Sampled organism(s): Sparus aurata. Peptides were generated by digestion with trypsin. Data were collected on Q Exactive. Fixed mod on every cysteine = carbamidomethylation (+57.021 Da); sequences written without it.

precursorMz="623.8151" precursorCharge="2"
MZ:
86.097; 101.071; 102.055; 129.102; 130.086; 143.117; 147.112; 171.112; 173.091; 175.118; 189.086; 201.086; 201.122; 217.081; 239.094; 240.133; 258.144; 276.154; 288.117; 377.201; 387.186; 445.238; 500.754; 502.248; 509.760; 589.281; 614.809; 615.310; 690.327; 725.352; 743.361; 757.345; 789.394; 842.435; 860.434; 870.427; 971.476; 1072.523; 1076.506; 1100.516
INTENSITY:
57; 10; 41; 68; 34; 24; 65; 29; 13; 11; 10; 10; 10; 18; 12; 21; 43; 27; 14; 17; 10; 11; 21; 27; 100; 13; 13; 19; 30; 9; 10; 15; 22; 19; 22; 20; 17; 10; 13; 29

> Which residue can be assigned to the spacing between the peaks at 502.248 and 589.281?
The gap is 87.033, which matches serine (S), residue mass 87.032.

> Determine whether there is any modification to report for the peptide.
None to report.

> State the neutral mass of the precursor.
Taking the proton mass 1.00728 off the m/z and then multiplying by 2 gives 1245.616 Da.

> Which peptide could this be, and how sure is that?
{"VASEAVTSPEEK": "90%"}

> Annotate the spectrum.
102.055: imm(E)
129.102: y1-H2O
130.086: y1-NH3
143.117: a2
147.112: y1
171.112: b2
173.091: internal-EA-CO
189.086: internal-TS
201.086: internal-EA
201.122: internal-VT
217.081: internal-SE
240.133: b3-H2O
258.144: b3
276.154: y2
288.117: internal-ASE
387.186: b4
502.248: y4
589.281: y5
614.809: precursor-H2O 2+
615.310: precursor-H2O 2+ iso1
690.327: y6
789.394: y7
860.434: y8
1076.506: y10

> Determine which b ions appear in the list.
b2, b3 and b4.

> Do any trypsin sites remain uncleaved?
Zero missed sites.